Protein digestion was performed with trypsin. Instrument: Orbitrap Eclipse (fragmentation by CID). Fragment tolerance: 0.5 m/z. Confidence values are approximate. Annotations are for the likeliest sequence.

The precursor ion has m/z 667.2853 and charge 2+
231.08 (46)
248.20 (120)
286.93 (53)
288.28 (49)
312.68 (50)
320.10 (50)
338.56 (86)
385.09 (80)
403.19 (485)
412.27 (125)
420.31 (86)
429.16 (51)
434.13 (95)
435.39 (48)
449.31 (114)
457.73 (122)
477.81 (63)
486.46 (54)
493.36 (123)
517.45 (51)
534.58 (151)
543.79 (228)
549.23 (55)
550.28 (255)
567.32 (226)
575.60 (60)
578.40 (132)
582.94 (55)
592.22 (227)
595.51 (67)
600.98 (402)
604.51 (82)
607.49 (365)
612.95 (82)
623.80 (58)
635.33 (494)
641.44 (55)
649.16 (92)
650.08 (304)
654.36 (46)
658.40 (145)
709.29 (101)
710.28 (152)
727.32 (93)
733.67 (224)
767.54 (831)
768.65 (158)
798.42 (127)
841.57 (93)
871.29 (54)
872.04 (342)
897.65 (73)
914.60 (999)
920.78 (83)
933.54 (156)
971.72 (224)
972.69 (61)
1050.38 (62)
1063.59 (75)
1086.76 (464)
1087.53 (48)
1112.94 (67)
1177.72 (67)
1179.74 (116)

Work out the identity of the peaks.
  248.20 y(2) +ND
  420.31 y(4) +GD
  567.32 y(5) +F
  727.32 y(6) +C(cam)
  493.36 b(2) +(tmtpro)-ST
  607.49 b(3) +N
  767.54 b(4) +C(cam)
  914.60 b(5) +F
  971.72 b(6) +G
  1086.76 b(7) +D
  550.28 y(5)-NH3
  709.29 y(6)-H2O
  710.28 y(6)-NH3
  897.65 b(5)-NH3
  658.40 prec-H2O++
  768.65 b(4) isotope
  972.69 b(6) isotope

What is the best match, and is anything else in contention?
(tmtpro)-STNC(cam)FGDND (confidence 0.99)

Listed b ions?
b2, b3, b4, b5, b6 and b7.

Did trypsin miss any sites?
No missed sites.